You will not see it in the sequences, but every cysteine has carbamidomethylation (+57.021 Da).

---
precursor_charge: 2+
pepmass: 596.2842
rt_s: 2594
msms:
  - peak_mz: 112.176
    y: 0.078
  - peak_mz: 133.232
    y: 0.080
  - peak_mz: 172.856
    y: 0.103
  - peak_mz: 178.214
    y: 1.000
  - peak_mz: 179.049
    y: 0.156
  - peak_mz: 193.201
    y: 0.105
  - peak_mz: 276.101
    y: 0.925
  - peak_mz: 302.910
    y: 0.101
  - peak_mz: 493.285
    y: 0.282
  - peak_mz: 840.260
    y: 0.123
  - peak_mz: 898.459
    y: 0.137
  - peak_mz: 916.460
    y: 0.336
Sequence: M(ox)QM(ox)ELSHKR, probability 0.60; or anything else, probability 0.40
Observed mass: 1190.554 Da
Annotation: 276.10 b_2; 898.46 y_7-H2O; 916.46 y_7

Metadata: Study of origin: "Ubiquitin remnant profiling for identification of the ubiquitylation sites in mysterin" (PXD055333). This one is from Homo sapiens. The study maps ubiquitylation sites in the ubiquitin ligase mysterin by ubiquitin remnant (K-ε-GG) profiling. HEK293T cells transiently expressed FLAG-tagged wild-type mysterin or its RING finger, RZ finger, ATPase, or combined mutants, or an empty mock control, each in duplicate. Experimental condition: strain: HEK293T; material: cells; genotype: mysterin RING finger and RZ finger mutant (H4014N/H4509A) overexpression; extract: K-ε-GG ubiquitin remnant peptide enrichment. Peptides were produced with trypsin as the protease. MS instrument: Orbitrap Fusion Lumos | fragmentation: HCD.